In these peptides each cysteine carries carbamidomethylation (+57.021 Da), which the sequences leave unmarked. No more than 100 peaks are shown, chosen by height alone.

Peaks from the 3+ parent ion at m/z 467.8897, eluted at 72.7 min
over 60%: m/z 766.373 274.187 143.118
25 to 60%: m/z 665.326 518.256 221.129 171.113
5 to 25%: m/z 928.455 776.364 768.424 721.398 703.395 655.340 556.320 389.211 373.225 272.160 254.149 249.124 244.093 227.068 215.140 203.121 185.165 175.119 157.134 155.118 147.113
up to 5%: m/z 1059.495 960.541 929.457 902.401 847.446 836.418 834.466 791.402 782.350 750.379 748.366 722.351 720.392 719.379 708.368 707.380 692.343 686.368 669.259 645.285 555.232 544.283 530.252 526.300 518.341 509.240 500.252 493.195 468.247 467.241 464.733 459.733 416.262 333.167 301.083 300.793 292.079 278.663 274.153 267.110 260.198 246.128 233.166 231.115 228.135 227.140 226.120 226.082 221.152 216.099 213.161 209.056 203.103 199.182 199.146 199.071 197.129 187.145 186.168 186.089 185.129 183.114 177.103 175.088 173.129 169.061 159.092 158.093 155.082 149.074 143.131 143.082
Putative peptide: DQVMCIEHEIK
Match probability: 0.90
Mods: only the fixed ones; Precursor mass error: +3.2 ppm; Intensity explained: 9%; Backbone bonds with an ion: 8 of 10; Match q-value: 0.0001; Neutral mass: 1400.647 Da
Labelled peaks: y1 (147.11) | a2 (216.10) | b2-18 (226.08) | b2-17 (227.07) | b2 (244.09) | y2 (260.20) | y7^2 (464.73) | y4 (526.30) | y8^2 (530.25) | y5 (655.34) | y6 (768.42) | y7 (928.46) | y7 iso1 (929.46) | y8 (1059.50)
Probably co-isolated: GITFEDVR (2+), giving b2 (171.11) | y1 (175.12) | b3 (272.16) | y2 (274.19) | y3 (389.21) | y4 (518.26) | y5 (665.33) | y6 (766.37)

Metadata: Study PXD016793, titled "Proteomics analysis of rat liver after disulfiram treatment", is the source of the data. Biological source: Rattus norvegicus. Experimental condition: strain: Sprague-Dawley; material: liver; treatment: disulfiram; dose: 100 mg/kg body weight; medium: standard diet; time: 12 weeks. Digest: trypsin. MS instrument: Q Exactive | fragmentation: HCD.